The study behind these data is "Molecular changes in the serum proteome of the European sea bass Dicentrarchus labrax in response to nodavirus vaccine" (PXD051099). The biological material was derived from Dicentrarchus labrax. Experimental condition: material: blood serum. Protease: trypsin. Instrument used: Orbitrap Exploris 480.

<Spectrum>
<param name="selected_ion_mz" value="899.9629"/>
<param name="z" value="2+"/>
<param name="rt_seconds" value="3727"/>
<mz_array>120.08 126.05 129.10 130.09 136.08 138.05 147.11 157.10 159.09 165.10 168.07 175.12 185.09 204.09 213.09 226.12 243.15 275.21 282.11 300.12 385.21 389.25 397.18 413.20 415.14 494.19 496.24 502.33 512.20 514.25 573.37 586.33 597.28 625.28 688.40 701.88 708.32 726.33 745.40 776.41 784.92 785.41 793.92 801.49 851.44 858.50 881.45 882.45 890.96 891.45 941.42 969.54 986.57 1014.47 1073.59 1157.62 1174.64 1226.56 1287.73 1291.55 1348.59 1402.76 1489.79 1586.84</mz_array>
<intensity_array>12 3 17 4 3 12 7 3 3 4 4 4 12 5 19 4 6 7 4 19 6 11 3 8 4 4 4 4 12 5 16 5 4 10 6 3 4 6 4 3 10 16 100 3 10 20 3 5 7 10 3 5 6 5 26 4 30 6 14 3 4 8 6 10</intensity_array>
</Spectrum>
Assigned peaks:
mz,ion
147.11,y1 +K
275.21,y2 +K
389.25,y3 +N
502.33,y4 +L
573.37,y5 +A
688.40,y6 +D
801.49,y7 +L
858.50,y8 +G
986.57,y9 +Q
1073.59,y10 +S
1174.64,y11 +T
1287.73,y12 +L
1402.76,y13 +D
701.88,y13++
1489.79,y14 +S
745.40,y14++
1586.84,y15 +P
793.92,y15++
851.44,y16++ +D
213.09,b2 +PD
512.20,b5 +PSD
625.28,b6 +L
726.33,b7 +T
941.42,b9 +SQ
1226.56,b12 +GLD
129.10,y1-H2O
130.09,y1-NH3
969.54,y9-NH3
1157.62,y11-NH3
784.92,y15-H2O++
785.41,y15-NH3++
494.19,b5-H2O
708.32,b7-H2O
185.09,a2
597.28,a6
890.96,p-H2O++
891.45,p-NH3++
243.15,internal NK
282.11,internal DPS-H2O
300.12,internal DPS
413.20,internal PSDL
415.14,internal DPSD
514.25,internal PSDLT
Candidate: PDPSDLTSQGLDALNKK
Reliability: high
Mods: none
Elemental formula: C76H127N21O29
Calculated monoisotopic mass: 1797.9109 Da
Precursor error: +0.2 ppm
Share of listed intensity explained: 83%
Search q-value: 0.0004
Protein's organism: Dicentrarchus labrax
Specificity: one end was not made by the enzyme